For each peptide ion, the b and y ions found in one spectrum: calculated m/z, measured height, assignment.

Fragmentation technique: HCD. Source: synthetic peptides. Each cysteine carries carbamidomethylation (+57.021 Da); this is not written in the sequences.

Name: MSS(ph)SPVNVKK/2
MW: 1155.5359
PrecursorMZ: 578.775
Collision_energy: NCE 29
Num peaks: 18
147.113 35 y(1)+
219.080 38 b(2)+
275.208 27 y(2)+
342.724 34 y(6)++
374.276 11 y(3)+
386.078 12 b(3)+
386.240 16 y(7)++
469.739 10 y(8)++
473.110 3 b(4)+
488.319 23 y(4)+
513.255 10 y(9)++
587.388 13 y(5)+
684.440 100 y(6)+
771.472 80 y(7)+
882.343 3 b(8)+
938.471 26 y(8)+
1010.438 2 b(9)+
1025.503 18 y(9)+

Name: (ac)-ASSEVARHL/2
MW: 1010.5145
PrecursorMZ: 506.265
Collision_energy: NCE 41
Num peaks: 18
132.102 5 y(1)+
201.087 26 b(2)+
248.653 1 y(4)++
269.161 52 y(2)+
288.119 6 b(3)+
298.187 9 y(5)++
362.709 4 y(6)++
406.225 10 y(7)++
417.162 7 b(4)+
425.262 20 y(3)+
449.741 5 y(8)++
496.299 83 y(4)+
516.230 3 b(5)+
595.367 100 y(5)+
724.410 52 y(6)+
743.368 12 b(7)+
811.442 38 y(7)+
898.474 21 y(8)+

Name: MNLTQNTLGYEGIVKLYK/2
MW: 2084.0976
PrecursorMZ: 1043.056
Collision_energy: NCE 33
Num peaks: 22
147.113 21 y(1)+
246.091 100 b(2)+
310.176 33 y(2)+
359.175 33 b(3)+
423.260 21 y(3)+
460.222 19 b(4)+
551.355 40 y(4)+
588.281 9 b(5)+
650.424 24 y(5)+
702.324 6 b(6)+
763.508 4 y(6)+
803.372 3 b(7)+
820.529 23 y(7)+
949.572 13 y(8)+
1112.635 11 y(9)+
1169.656 54 y(10)+
1282.741 26 y(11)+
1383.788 16 y(12)+
1435.689 3 b(13)+
1497.831 27 y(13)+
1625.890 9 y(14)+
1726.937 9 y(15)+

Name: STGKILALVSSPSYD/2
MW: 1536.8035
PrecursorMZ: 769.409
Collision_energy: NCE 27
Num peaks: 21
189.087 2 b(2)+
297.108 21 y(2)+
374.203 3 b(4)+
384.140 4 y(3)+
392.750 2 b(8)++
442.284 4 b(9)++
481.193 100 y(4)+
485.800 2 b(10)++
487.287 10 b(5)+
568.225 19 y(5)+
600.372 16 b(6)+
655.257 12 y(6)+
671.409 16 b(7)+
754.325 14 y(7)+
784.493 30 b(8)+
867.409 6 y(8)+
883.561 36 b(9)+
938.447 3 y(9)+
970.593 10 b(10)+
1057.625 20 b(11)+
1241.710 6 b(13)+

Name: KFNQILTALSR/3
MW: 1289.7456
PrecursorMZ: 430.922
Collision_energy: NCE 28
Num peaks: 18
175.119 13 y(1)+
223.640 1 y(4)++
259.640 4 b(4)++
262.151 11 y(2)+
274.164 5 y(5)++
276.171 1 b(2)+
316.182 5 b(5)++
330.706 1 y(6)++
375.235 30 y(3)+
390.214 2 b(3)+
423.248 6 b(7)++
446.272 36 y(4)+
518.272 40 b(4)+
547.320 100 y(5)+
631.356 36 b(5)+
660.404 26 y(6)+
744.440 6 b(6)+
845.488 1 b(7)+

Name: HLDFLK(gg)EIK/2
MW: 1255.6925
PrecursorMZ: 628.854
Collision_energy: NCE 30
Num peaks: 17
147.113 26 y(1)+
251.150 81 b(2)+
260.197 21 y(2)+
366.177 15 b(3)+
389.239 7 y(3)+
499.259 8 b(7)++
513.246 11 b(4)+
555.801 6 b(8)++
626.330 19 b(5)+
631.377 15 y(4)+
744.461 10 y(5)+
868.468 10 b(6)+
891.530 20 y(6)+
997.510 28 b(7)+
1006.557 100 y(7)+
1110.594 14 b(8)+
1119.641 54 y(8)+

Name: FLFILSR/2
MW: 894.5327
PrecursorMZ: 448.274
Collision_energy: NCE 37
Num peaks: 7
175.119 35 y(1)+
261.160 50 b(2)+
262.151 9 y(2)+
375.235 35 y(3)+
488.319 36 y(4)+
635.388 100 y(5)+
748.472 14 y(6)+

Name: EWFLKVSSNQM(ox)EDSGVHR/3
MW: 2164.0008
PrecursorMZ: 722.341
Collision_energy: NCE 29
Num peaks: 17
175.119 54 y(1)+
312.178 27 y(2)+
316.129 32 b(2)+
463.198 31 b(3)+
468.268 25 y(4)+
473.706 18 y(8)++
555.300 58 y(5)+
638.273 15 y(11)++
670.327 51 y(6)+
681.789 25 y(12)++
731.323 31 y(13)++
795.370 64 y(14)++
799.369 90 y(7)+
803.445 17 b(6)+
851.912 34 y(15)++
925.447 100 y(16)++
946.405 38 y(8)+

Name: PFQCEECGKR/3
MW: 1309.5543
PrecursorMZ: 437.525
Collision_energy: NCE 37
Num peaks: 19
175.119 97 y(1)+
180.621 3 y(3)++
245.128 33 b(2)+
260.637 13 y(4)++
303.214 13 y(2)+
325.158 2 y(5)++
360.235 73 y(3)+
373.187 39 b(3)+
389.679 3 y(6)++
469.695 13 y(7)++
520.266 100 y(4)+
533.218 15 b(4)+
533.724 2 y(8)++
607.258 3 y(9)++
649.309 57 y(5)+
662.260 5 b(5)+
778.351 43 y(6)+
938.382 60 y(7)+
1066.440 3 y(8)+

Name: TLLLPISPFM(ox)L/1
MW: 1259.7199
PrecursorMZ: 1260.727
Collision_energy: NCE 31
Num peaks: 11
215.139 30 b(2)+
279.137 34 y(2)+
328.223 69 b(3)+
426.206 16 y(3)+
441.307 11 b(4)+
523.258 100 y(4)+
538.360 8 b(5)+
610.291 70 y(5)+
820.427 93 y(7)+
933.511 15 y(8)+
982.597 8 b(9)+

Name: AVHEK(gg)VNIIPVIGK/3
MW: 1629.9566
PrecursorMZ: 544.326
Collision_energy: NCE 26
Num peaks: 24
147.113 2 y(1)+
171.113 1 b(2)+
204.134 4 y(2)+
257.173 8 y(5)++
308.172 3 b(3)+
313.715 3 y(6)++
317.218 8 y(3)+
389.714 7 b(6)++
427.279 2 y(8)++
437.214 3 b(4)+
446.735 8 b(7)++
503.277 31 b(8)++
513.340 100 y(5)+
559.819 13 b(9)++
626.424 26 y(6)+
662.403 2 y(11)++
679.352 3 b(5)+
730.933 8 y(12)++
739.508 10 y(7)+
778.421 9 b(6)+
853.551 9 y(8)+
892.464 7 b(7)+
1005.548 14 b(8)+
1118.632 3 b(9)+

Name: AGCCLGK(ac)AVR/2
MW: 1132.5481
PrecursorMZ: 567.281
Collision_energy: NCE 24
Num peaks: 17
129.066 2 b(2)+
175.119 26 y(1)+
274.187 14 y(2)+
289.096 26 b(3)+
345.224 23 y(3)+
423.237 3 y(7)++
449.127 10 b(4)+
503.252 71 y(8)++
515.330 11 y(4)+
531.763 16 y(9)++
562.211 17 b(5)+
572.352 100 y(5)+
685.436 45 y(6)+
789.338 5 b(7)+
845.466 53 y(7)+
860.375 4 b(8)+
959.444 13 b(9)+